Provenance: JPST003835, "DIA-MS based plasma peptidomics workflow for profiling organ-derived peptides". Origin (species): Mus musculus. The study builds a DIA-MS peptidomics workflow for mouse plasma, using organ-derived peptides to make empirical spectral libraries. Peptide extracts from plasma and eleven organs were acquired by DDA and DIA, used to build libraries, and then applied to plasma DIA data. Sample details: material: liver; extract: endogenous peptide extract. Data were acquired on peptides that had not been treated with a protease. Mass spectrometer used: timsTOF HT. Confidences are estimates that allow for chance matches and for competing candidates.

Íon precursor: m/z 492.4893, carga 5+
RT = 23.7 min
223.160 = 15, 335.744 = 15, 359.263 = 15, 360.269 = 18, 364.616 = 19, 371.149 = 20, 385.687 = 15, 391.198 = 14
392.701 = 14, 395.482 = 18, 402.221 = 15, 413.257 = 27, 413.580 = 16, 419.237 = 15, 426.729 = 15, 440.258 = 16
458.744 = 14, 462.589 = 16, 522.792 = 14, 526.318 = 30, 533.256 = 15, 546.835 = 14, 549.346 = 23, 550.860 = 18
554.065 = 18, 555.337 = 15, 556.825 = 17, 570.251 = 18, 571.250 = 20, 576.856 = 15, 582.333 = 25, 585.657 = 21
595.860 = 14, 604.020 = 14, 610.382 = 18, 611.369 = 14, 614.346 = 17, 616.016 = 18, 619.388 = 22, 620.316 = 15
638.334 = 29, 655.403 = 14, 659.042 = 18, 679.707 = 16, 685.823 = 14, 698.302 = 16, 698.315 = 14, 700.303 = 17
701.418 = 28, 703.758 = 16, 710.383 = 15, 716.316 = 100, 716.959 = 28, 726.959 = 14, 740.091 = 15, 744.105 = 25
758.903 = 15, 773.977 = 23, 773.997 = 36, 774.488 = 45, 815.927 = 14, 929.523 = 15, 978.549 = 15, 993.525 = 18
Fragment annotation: 359.263 (y3), 550.860 (y10++), 619.388 (y11++), 413.257 (y11+++), 773.997 (y14++), 701.418 (y19+++), 744.105 (y20+++), 620.316 (b17+++), 610.382 (y11-H2O++), 716.959 (y13-NH3++)
Putative peptide: VEQMRNGPPVIHSGIKDLKVLK (very likely, 90%)
Modifications: none; Precursor mass error: +8.6 ppm; Backbone bonds with an ion: 7 of 21; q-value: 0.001; Species: Mus musculus; Order taken from the database: V1-E2, M4-P8, P9-I11, S13-D17, L18-K19, V20-K22